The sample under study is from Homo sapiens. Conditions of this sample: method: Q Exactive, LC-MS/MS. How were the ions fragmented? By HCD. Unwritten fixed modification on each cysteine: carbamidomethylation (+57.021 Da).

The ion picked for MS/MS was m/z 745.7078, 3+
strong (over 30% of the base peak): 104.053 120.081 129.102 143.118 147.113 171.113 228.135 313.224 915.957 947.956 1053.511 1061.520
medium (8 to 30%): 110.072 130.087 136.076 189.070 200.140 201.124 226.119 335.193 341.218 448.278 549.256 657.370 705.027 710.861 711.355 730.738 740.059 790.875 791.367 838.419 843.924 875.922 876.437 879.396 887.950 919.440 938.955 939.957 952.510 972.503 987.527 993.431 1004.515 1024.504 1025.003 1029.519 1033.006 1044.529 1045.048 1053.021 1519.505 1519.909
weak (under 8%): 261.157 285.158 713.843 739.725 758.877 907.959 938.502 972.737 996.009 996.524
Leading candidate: LGGLGSGICPNRETLM[Oxidation]DLSTK - 0.99
Mods: oxidation on M16
Elemental formula: C92H159N27O33S2
Calculated monoisotopic mass: 2234.1035 Da
Bonds covered: 12 of 20
Source protein: Carbamoyl-phosphate synthase [ammonia], mitochondrial (CPS1, P31327)
Protein's organism: Homo sapiens
Order not fixed by the main ion series: G7-I8, P10-R12, E13-D17, S19-T20
Marked peaks: {"y(1)": 147.113, "y(3)": 335.193, "y(4)": 448.278, "y(9)": 1053.511, "y(12)++": 710.861, "y(13)++": 790.875, "y(15)++": 875.922, "y(16)++": 919.440, "y(17)++": 947.956, "y(19)++": 1033.006, "y(20)++": 1061.520, "b(2)": 171.113, "b(3)": 228.135, "b(4)": 341.218, "y(1)-H2O": 129.102, "y(1)-NH3": 130.087, "y(13)-CH4SO++": 758.877, "y(14)-H2O++": 838.419, "y(15)-CH4SO++": 843.924, "y(17)-CH4SO++": 915.957, "y(17)-H2O++": 938.955, "y(19)-NH3++": 1024.504, "y(20)-CH4SO++": 1029.519, "a(2)": 143.118, "a(3)": 200.140, "a(4)": 313.224, "internal LS": 201.124, "internal GGLG": 285.158, "imm. M": 104.053, "y(19)-NH3++ isotope": 1025.003}